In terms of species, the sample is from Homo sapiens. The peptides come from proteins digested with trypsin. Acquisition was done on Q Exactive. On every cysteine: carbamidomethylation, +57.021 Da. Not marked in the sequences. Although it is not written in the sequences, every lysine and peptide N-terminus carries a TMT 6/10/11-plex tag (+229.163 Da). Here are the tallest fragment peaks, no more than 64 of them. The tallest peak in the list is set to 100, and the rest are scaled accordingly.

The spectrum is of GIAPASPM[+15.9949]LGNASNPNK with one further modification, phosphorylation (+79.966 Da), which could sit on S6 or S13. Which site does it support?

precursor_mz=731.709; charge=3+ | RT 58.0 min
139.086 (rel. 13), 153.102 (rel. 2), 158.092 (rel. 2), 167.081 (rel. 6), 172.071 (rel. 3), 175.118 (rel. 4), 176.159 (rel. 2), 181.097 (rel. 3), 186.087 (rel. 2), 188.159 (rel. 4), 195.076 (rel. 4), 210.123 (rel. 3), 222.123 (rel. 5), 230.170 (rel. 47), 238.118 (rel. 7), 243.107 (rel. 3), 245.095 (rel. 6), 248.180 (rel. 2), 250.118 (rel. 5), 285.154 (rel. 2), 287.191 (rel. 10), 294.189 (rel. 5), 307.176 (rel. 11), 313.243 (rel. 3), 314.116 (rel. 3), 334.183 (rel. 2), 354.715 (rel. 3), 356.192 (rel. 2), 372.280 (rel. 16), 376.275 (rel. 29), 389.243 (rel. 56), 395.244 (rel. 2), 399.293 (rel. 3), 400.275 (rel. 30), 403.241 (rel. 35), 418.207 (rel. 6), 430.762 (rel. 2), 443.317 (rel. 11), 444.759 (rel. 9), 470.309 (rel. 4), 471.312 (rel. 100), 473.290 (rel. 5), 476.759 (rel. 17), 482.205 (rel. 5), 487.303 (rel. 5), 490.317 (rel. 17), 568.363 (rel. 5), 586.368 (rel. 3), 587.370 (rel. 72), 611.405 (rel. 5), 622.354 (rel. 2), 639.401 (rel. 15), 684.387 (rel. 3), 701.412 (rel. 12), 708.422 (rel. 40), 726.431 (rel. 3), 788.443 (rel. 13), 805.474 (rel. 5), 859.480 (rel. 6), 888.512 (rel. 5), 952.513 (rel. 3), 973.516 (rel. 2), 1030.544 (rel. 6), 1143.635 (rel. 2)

S6 is the site: GIAPAS[+79.9663]PM[+15.9949]LGNASNPNK. With the modification on S6 there is a fit to y5 at 788.443, y6 at 859.480 and y8 at 1030.544; with it on S13 there is not.

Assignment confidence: almost certain, 99%
Fragment matches:
internal NA-CO	158.09
internal GN	172.07
internal NA	186.09
whole tag	230.17
internal GNA	243.11
internal PM[+15.9949]	245.10
internal LGN	285.15
b1	287.19
y3^2	294.19
internal LGNA	356.19
a2	372.28
y1	376.28
b2	400.28
a3	443.32
b3	471.31
y2-NH3	473.29
y2	490.32
b4	568.36
y3	587.37
a5	611.41
b5	639.40
y4-NH3	684.39
y4	701.41
b6-H3PO4	708.42
y5	788.44
b7-H3PO4	805.47
y6	859.48
b8-H3PO4	952.51
y7	973.52
y8	1030.54
y9	1143.64